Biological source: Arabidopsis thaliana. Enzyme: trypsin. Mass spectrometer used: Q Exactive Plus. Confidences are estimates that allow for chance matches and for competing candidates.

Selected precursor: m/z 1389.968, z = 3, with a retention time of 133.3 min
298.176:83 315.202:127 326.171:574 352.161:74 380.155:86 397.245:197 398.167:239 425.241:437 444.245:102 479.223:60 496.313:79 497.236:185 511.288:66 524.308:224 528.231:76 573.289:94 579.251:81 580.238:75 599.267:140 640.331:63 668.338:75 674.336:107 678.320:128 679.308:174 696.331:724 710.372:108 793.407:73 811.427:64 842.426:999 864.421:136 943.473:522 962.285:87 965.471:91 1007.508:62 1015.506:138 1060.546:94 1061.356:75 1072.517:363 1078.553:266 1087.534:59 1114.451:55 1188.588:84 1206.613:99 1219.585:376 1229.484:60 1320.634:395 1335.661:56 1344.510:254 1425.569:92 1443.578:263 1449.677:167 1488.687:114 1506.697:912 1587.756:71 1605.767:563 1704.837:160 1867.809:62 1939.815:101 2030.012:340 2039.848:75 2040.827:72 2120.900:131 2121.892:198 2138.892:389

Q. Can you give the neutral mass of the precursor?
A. Taking the proton mass 1.00728 off the m/z and then multiplying by 3 gives 4166.882 Da.

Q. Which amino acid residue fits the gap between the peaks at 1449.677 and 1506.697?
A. It works out to 57.020, which fits glycine (G) (residue mass 57.021).

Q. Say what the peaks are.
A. 315.202: y3 +APK | 444.245: y4 +E | 573.289: y5 +E | 674.336: y6 +T | 842.426: y8 +PA | 943.473: y9 +T | 1072.517: y10 +E | 1219.585: y11 +F | 1320.634: y12 +T | 1449.677: y13 +E | 1506.697: y14 +G | 1605.767: y15 +V | 1704.837: y16 +V | 2030.012: y19 +PDL | 1015.506: y19 2+ | 696.331: b8 | 864.421: b10 +PA | 965.471: b11 +T | 1078.553: b12 +I | 1206.613: b13 +Q | 1335.661: b14 +E | 2039.848: b20 | 2138.892: b21 +V | 298.176: y3-NH3 | 1488.687: y14-H2O | 1587.756: y15-H2O | 579.251: b7-H2O | 580.238: b7-NH3 | 678.320: b8-H2O | 679.308: b8-NH3 | 1060.546: b12-H2O | 2120.900: b21-H2O | 2121.892: b21-NH3 | 668.338: a8 | 326.171: int(PDL) | 398.167: int(PGAGD) | 425.241: int(VPDL) | 497.236: int(PGAGDV) | 511.288: int(PATIQ) | 524.308: int(PDLVV) | 528.231: int(PATEE) | 599.267: int(PATEEA) | 640.331: int(PATIQE)

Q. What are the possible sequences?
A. QAPGAGDVPATIQEEDDDDDVPDLVVGETFETPATEEAPK, 0.99

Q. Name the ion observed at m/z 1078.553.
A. The m/z 1078.553 peak is b12, meaning the first 12 residues (QAPGAGDVPATI), charge 1+.

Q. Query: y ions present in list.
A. y3, y4, y5, y6, y8, y9, y10, y11, y12, y13, y14, y15, y16 and y19.

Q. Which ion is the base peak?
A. The m/z 842.426 peak is y8, meaning the last 8 residues (PATEEAPK), charge 1+.

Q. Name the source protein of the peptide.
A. Nascent polypeptide-associated complex subunit beta (At1g73230, Q9CAT7), residues 122 to 161.